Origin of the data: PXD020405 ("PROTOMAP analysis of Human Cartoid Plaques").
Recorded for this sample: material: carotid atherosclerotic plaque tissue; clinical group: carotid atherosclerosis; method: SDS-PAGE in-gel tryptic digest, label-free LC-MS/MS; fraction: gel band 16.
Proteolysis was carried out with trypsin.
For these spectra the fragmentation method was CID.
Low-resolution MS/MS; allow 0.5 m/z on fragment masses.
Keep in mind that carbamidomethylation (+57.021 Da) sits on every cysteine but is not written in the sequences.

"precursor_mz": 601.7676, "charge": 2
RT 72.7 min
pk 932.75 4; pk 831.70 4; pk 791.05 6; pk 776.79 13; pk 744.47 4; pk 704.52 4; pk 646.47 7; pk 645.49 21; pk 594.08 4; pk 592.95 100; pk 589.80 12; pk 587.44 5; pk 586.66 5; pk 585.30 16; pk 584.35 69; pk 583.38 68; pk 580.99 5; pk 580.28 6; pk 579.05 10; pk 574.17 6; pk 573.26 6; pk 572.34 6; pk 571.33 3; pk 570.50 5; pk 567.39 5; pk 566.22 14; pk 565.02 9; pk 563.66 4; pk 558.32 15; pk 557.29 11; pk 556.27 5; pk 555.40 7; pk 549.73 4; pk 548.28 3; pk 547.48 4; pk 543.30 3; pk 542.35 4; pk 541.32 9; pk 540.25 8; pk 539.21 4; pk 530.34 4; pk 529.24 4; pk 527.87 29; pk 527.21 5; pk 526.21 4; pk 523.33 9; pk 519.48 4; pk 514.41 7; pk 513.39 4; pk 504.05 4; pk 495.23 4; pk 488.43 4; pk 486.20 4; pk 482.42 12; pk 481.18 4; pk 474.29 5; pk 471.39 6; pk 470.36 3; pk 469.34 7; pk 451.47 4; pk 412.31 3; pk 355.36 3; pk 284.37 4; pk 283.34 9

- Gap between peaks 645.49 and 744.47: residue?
  The peaks are 98.98 apart, matching valine (V) with residue mass 99.07.

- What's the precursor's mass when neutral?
  Using (m/z − 1.00728) × 2, the mass is 1201.521 Da.

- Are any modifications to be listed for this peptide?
  No modification to report.

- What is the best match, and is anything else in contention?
  QDQSVYFCR [98%]

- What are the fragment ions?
  b(3)-NH3 = 355.36; y(3) = 482.42; b(5)-NH3 = 541.32; b(5)-NH3 isotope = 542.35; b(5) = 558.32; precursor-H2O 2+ = 592.95; y(4) = 645.49; y(4) isotope = 646.47; b(6)-NH3 = 704.52; y(5) = 744.47

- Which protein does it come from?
  Paired immunoglobulin-like type 2 receptor alpha (PILRA, Q9UKJ1), residues 118 to 126.